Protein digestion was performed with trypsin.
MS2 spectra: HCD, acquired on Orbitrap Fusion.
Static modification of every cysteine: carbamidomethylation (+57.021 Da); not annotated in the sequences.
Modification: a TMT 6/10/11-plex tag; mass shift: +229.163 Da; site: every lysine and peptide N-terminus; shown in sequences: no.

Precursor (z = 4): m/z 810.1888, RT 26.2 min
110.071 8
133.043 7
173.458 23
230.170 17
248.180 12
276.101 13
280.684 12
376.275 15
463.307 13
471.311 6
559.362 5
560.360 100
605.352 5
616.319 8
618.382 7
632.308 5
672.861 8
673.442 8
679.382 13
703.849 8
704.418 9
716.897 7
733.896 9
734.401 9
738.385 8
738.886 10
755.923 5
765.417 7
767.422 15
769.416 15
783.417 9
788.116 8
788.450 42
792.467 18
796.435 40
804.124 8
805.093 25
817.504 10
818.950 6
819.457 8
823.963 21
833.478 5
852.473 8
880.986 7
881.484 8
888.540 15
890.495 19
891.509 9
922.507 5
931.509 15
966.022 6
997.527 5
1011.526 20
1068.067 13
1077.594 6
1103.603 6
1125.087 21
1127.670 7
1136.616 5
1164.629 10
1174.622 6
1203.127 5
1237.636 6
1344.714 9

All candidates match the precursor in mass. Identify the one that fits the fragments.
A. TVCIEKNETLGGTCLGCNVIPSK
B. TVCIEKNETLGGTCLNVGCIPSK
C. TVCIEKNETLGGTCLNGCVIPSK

B: TVCIEKNETLGGTCLNVGCIPSK.

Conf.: confident
Fragment assignments:
* 560.36 = y3
* 1125.09 = b16(2+)
* 823.96 = b10(2+)
* 1011.53 = b14(2+)
* 890.50 = y6
* 230.17 = intact tag
* 376.28 = y1
* 931.51 = b13(2+)
* 767.42 = b9(2+)
* 463.31 = y2
* 1068.07 = b15(2+)
* 280.68 = y3(2+)
* 881.48 = b12(2+)+i
* 852.47 = b11(2+)
* 673.44 = y4
* 716.90 = b8(2+)
* 133.04 = imm(C(cam))
* 880.99 = b12(2+)
* 1174.62 = b17(2+)
* 1103.60 = y8
* 833.48 = y5
* 922.51 = b13-18(2+)
* 1203.13 = b18(2+)